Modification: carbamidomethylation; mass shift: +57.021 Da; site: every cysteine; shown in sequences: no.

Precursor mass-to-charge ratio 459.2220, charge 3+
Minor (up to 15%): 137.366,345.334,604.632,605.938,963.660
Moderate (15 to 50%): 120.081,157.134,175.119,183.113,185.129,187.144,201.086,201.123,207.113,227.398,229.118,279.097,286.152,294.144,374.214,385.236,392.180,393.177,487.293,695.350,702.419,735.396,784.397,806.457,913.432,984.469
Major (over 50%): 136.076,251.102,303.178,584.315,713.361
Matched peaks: imm. Y at 136.076, y2 at 303.178, DY-CO internal at 251.102, y5 at 584.315, y6 at 713.361, y3 at 374.214, b2 at 229.118, y1 at 175.119, DY internal at 279.097, AE internal at 201.086, y7 at 784.397, LA-CO internal at 157.134, y6-H2O at 695.350, b3 at 392.180, y2-NH3 at 286.152, y4 at 487.293, y8 at 913.432, a2 at 201.123, y9 at 984.469, LA internal at 185.129
Candidate: IDYAEAEN[-17.0265]LAQR, medium

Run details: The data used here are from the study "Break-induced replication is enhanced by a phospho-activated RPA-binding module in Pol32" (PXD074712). Species in the dataset: Escherichia coli and Saccharomyces cerevisiae. The proteins underwent trypsin digestion. Instrument: Orbitrap Exploris 480, HCD.